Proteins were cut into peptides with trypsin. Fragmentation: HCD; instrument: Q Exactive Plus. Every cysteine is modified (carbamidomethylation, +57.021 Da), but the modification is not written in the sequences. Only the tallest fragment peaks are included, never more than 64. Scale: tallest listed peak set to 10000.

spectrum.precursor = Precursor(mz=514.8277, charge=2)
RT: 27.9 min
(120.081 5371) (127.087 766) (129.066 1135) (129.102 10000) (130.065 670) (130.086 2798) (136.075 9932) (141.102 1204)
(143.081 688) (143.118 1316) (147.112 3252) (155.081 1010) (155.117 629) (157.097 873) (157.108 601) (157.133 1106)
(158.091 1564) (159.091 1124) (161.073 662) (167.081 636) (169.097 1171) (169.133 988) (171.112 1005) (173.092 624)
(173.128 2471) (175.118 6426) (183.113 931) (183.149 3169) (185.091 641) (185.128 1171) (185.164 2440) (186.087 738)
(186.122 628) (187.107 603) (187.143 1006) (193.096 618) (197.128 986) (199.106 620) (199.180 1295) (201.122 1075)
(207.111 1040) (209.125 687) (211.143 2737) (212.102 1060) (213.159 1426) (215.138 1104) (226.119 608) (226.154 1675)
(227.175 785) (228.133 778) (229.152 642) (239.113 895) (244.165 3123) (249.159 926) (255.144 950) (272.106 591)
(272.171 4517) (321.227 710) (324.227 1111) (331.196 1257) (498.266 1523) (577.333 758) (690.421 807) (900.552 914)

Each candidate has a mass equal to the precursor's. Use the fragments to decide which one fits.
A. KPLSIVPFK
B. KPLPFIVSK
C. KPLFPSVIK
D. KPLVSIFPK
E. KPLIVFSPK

E.

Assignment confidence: 99%
What each peak is:
120.081: Imm-F
129.102: y1-H2O
130.086: y1-NH3
147.112: y1
209.125: b2-NH3
226.154: b2
244.165: y2
321.227: b3-H2O
324.227: int. PLI
331.196: y3
577.333: y5
690.421: y6
900.552: y8